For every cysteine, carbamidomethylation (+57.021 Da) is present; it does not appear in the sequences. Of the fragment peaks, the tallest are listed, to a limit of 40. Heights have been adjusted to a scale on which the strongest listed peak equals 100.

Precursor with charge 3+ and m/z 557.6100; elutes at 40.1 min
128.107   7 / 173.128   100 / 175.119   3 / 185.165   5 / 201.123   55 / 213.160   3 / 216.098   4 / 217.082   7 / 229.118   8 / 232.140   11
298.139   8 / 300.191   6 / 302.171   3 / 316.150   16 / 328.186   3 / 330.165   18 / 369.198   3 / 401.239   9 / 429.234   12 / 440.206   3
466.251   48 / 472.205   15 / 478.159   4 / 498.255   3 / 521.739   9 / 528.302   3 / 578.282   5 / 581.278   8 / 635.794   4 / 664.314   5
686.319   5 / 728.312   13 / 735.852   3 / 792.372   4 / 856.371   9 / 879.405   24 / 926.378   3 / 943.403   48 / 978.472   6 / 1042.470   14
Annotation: y1 +R (175.119), y2 +G (232.140), y3 +H (369.198), y4 +P (466.251), y5 +D (581.278), y6 +M(+15.99) (728.312), y7 +Q (856.371), y8 +S (943.403), y8++ (472.205), y9 +V (1042.470), y9++ (521.739), y10++ +L (578.282), y11++ +D (635.794), y12++ +T (686.319), y13++ +V (735.852), b2 +SI (201.123), b3 +V (300.191), b4 +T (401.239), y6-CH4SO (664.314), y7-CH4SO (792.372), y8-CH4SO (879.405), y8-NH3 (926.378), y8-CH4SO++ (440.206), y9-CH4SO (978.472), b5-H2O (498.255), a2 (173.128), internal-IV-CO (185.165), internal-IV (213.160), internal-SQ (216.098), internal-TD (217.082), internal-DL (229.118), internal-VTD-H2O (298.139), internal-VTD (316.150), internal-DLV (328.186), internal-TDL (330.165), internal-IVTD (429.234), internal-SQM(+15.99)D (478.159)
First choice: SIVTDLVSQM(+15.99)DPHGR
Reliability: high
PTMs: oxidation on M10 | Chemical formula: C69H115N21O25S | Monoisotopic mass: 1669.8094 Da | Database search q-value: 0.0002 | Protein: Dynamin-like GTPase OPA1, mitochondrial (OPA1, O60313) | Protein positions: 446-460 | Taxon: Homo sapiens | Precursor neutral mass: 1669.808 Da | Stretches of unproven order: S1-I2

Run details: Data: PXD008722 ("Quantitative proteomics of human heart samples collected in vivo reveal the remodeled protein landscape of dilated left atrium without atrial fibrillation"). The sample was prepared from Homo sapiens. Recorded for this sample: material: right atrium biopsy; clinical group: mitral valve regurgitation; fraction: 1. The enzyme used for digestion was trypsin. Precursors were fragmented using HCD; instrument: Q Exactive.